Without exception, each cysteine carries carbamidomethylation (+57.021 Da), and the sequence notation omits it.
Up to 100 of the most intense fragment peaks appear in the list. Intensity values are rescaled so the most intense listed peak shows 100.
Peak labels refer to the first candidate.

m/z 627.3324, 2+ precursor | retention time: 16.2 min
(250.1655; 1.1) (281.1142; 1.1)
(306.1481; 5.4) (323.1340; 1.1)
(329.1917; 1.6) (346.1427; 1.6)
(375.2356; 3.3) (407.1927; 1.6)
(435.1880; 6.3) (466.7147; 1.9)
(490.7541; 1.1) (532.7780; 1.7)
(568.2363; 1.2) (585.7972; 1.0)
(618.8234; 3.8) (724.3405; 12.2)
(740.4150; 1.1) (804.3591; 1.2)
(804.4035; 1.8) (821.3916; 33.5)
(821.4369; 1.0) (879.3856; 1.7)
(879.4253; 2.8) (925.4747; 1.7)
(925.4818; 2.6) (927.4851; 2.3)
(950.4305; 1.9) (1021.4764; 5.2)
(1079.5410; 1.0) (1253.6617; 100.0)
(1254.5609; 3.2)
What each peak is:
- 375.24: y3 +VTR
- 925.47: y9
- 329.19: b3 +ATR
- 879.43: b9
- 1079.54: b11 +VT
- 532.78: y10-NH3^2+
- 618.82: parent-NH3^2+
- 1253.66: parent
Match: ATRPPGSPDVTR - probable, 90%
Chemical formula: C52H88N18O18 | Intensity explained: 56% | Backbone bonds with an ion: 3 of 11 | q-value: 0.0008 | Organism: Caulobacter vibrioides | Precursor neutral mass: 1252.650 Da | Order not fixed by the main ion series: A1-R3, P4-D9, V10-T11

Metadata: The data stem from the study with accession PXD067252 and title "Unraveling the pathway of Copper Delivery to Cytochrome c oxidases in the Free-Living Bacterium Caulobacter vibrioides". The sample under study is from Caulobacter vibrioides NA1000. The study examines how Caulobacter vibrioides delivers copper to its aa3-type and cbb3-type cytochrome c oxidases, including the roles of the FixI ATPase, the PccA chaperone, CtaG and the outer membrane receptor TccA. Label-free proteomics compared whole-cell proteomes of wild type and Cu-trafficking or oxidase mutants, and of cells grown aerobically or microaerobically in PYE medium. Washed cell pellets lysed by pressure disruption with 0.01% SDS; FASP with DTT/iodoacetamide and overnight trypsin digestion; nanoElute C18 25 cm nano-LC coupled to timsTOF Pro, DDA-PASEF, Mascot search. Conditions of this sample: strain: NA1000; material: whole cells. Peptides were produced with trypsin as the protease. Instrument used: timsTOF Pro.